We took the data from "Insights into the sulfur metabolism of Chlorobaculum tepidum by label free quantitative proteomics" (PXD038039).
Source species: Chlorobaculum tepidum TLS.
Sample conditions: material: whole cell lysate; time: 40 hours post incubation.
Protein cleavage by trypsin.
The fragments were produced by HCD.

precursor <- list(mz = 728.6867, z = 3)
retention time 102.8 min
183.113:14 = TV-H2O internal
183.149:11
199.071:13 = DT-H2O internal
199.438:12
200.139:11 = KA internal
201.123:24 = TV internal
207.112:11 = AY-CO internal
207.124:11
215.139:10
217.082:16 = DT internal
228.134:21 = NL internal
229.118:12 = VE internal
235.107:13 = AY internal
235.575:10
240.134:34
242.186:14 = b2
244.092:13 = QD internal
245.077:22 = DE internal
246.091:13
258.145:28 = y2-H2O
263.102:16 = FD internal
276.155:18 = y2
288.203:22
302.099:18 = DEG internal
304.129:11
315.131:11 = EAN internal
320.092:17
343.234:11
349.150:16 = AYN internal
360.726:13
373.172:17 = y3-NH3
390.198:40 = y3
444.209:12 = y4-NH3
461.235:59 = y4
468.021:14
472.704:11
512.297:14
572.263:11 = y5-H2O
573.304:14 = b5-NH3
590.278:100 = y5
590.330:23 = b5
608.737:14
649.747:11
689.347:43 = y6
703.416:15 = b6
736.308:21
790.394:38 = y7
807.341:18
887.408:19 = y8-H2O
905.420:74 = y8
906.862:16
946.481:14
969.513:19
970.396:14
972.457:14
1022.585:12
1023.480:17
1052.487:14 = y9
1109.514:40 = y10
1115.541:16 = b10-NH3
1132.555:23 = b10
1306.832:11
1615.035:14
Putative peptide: LKAYNLQDEGFDTVEANEK, probability 0.99
Mods: none | Chemical formula: C95H146N24O35 | Theoretical neutral mass: 2183.0382 Da | Precursor mass error: +0.0 ppm | Share of listed intensity explained: 67% | Precursor neutral mass: 2183.038 Da